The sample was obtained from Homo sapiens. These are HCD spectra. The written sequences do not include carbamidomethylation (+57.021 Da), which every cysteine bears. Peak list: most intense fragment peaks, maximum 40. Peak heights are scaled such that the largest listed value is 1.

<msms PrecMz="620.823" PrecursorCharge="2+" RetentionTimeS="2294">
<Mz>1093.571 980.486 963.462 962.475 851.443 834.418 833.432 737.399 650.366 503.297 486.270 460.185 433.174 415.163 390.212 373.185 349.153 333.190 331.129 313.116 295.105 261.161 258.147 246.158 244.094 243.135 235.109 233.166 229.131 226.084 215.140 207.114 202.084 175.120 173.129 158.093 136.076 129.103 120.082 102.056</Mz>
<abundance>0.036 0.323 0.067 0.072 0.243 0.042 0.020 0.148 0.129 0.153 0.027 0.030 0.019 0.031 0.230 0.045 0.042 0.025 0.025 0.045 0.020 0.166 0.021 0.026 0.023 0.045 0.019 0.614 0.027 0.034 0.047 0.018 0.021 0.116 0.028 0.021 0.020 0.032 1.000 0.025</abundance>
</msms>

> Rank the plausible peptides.
* FLENSFIGSAR (99%)

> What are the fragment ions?
102.056 is imm. E, 120.082 is imm. F, 158.093 is y1-NH3, 175.120 is y1, 202.084 is NS internal, 207.114 is SF-CO internal, 215.140 is LE-CO internal, 226.084 is EN-H2O internal, 229.131 is y2-NH3, 233.166 is a2, 235.109 is SF internal, 243.135 is LE internal, 244.094 is EN internal, 246.158 is y2, 258.147 is IGS internal, 261.161 is b2, 313.116 is ENS-H2O internal, 331.129 is ENS internal, 333.190 is y3, 349.153 is NSF internal, 373.185 is y4-NH3, 390.212 is y4, 486.270 is y5-NH3, 503.297 is y5, 650.366 is y6, 737.399 is y7, 833.432 is b7-H2O, 851.443 is b7, 962.475 is y9-H2O, 963.462 is y9-NH3, 980.486 is y9, 1093.571 is y10

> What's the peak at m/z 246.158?
The identity of the m/z 246.158 peak is y2: the last 2 residues (AR), charge 1+.

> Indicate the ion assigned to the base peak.
m/z 120.082 represents imm. F, namely the immonium ion of phenylalanine.